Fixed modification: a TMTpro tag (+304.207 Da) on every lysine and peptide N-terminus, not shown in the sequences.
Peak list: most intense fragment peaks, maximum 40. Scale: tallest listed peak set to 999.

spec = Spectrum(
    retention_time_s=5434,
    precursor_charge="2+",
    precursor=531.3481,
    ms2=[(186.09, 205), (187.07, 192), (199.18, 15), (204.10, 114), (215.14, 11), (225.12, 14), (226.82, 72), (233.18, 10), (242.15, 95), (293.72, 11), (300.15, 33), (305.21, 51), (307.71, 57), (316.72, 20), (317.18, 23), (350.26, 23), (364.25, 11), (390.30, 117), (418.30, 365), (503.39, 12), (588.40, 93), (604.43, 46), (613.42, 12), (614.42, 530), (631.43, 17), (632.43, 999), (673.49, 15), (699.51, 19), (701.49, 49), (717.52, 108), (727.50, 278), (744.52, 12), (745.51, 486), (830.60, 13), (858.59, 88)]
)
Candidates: {"ILTILQG": "45%", "LITIIQG": "45%"}
Leucine and isoleucine cannot be told apart here.
Ion assignments (best match): y2-H2O (186.09), y2-NH3 (187.07), y2 (204.10), int. LT (215.14), int. LQ (242.15), y3-NH3 (300.15), cleaved tag (305.21), y3 (317.18), a1 (390.30), b1 (418.30), a2 (503.39), a3 (604.43), b3-H2O (614.42), b3 (632.43), a4 (717.52), b4-H2O (727.50), b4 (745.51), a5 (830.60), b5 (858.59)

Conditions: Protease for the digest: trypsin. Recorded on Orbitrap Fusion Lumos.